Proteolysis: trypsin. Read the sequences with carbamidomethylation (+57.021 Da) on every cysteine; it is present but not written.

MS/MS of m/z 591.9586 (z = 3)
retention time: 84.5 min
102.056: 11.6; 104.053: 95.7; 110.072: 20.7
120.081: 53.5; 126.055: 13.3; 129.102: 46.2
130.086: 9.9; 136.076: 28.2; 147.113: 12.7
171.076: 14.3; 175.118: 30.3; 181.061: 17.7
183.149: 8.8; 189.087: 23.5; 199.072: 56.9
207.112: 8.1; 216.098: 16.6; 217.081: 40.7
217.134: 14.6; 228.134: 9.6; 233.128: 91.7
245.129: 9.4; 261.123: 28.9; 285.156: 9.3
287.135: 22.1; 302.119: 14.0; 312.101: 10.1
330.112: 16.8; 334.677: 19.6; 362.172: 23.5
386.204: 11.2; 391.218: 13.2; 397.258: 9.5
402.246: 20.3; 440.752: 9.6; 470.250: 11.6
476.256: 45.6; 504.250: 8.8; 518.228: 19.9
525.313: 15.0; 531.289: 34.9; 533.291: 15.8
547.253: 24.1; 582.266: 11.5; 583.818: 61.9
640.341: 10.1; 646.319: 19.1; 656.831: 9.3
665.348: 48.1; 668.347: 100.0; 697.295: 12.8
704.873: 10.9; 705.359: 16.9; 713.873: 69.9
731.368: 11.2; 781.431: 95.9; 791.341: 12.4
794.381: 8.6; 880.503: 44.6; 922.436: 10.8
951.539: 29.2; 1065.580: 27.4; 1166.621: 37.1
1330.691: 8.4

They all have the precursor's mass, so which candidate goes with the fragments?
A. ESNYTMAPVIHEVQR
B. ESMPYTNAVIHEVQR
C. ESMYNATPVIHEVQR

B
Matched fragment ions of the b and y series: 10 for A, 17 for B and 11 for C.

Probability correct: 99%
Identified fragments: a1 = 102.056, immonium M = 104.053, immonium H = 110.072, immonium Y = 136.076, y1 = 175.118, a2 = 189.087, b2-H2O = 199.072, TN internal = 216.098, b2 = 217.081, VQ internal = 228.134, PY-CO internal = 233.128, PY internal = 261.123, NAV internal = 285.156, TNA internal = 287.135, b3-H2O = 330.112, y5++ = 334.677, PYT internal = 362.172, TNAV internal = 386.204, y6++ = 391.218, y3 = 402.246, y7++ = 440.752, y12+++ = 476.256, y4 = 531.289, y9++ = 533.291, PYTNA internal = 547.253, y10++ = 583.818, PYTNAV internal = 646.319, y11-NH3++ = 656.831, y11++ = 665.348, y5 = 668.347, y12-H2O++ = 704.873, y12-NH3++ = 705.359, y12++ = 713.873, y6 = 781.431, y7 = 880.503, y8 = 951.539, y9 = 1065.580, y10 = 1166.621